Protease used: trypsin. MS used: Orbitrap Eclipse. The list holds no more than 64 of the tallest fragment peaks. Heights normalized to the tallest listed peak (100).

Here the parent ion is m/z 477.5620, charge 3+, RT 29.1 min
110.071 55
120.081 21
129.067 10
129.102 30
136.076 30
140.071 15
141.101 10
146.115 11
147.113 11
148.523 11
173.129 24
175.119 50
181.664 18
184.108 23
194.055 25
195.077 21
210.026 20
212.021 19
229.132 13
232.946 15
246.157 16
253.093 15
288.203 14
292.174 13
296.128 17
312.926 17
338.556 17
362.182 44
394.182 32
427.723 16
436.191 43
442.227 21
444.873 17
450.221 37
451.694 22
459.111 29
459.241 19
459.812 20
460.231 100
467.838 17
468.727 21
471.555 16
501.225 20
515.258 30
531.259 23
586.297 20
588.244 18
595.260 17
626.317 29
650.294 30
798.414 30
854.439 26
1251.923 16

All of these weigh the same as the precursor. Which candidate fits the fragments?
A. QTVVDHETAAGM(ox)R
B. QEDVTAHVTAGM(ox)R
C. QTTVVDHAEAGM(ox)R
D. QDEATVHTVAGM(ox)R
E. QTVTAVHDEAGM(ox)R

C fits best.

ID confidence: 0.99
Peak identities: y1 175.119, y4 450.221, y6 650.294, y7²⁺ 394.182, y8²⁺ 451.694, y9²⁺ 501.225, y5-CH4SO 515.258, y6-CH4SO 586.297, y7-CH4SO²⁺ 362.182, b6-H2O 626.317, precursor-H2O³⁺ 471.555, immonium H 110.071